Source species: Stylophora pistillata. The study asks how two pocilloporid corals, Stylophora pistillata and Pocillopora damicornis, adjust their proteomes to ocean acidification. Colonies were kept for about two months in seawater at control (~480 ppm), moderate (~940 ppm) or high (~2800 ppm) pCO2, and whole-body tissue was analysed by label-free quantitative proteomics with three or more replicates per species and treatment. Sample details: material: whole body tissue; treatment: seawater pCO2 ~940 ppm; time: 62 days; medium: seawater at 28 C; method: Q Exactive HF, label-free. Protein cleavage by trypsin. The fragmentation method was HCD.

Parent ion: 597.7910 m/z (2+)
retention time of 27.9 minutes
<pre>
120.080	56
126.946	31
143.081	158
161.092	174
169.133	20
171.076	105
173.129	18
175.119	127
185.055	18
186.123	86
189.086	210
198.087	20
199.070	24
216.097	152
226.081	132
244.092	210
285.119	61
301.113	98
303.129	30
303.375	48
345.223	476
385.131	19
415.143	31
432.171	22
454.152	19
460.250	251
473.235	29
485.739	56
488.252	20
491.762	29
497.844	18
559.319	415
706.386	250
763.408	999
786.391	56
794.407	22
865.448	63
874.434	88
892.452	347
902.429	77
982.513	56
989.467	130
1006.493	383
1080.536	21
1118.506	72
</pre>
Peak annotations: 175.119 y1 +R, 345.223 y3 +GL, 460.250 y4 +D, 559.319 y5 +V, 706.386 y6 +F, 763.408 y7 +G, 892.452 y8 +E, 1006.493 y9 +N, 189.086 b2 +ST, 303.129 b3 +N, 432.171 b4 +E, 874.434 y8-H2O, 989.467 y9-NH3, 171.076 b2-H2O, 285.119 b3-H2O, 415.143 b4-NH3, 161.092 a2, 198.087 int. TN-H2O, 216.097 int. TN, 226.081 int. NE-H2O, 244.092 int. NE, 301.113 int. NEG, 120.080 immonium F
Rank 1: STNEGFVDGLR
Est. probability: 99%
Theoretical neutral mass: 1193.5677 Da | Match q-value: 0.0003 | Protein: Myosin-2 essential light chain (Mlc-c, A0A2B4SXG2) | Organism: Stylophora pistillata | Precursor neutral mass: 1193.567 Da | Order taken from the database: S1-T2, G9-L10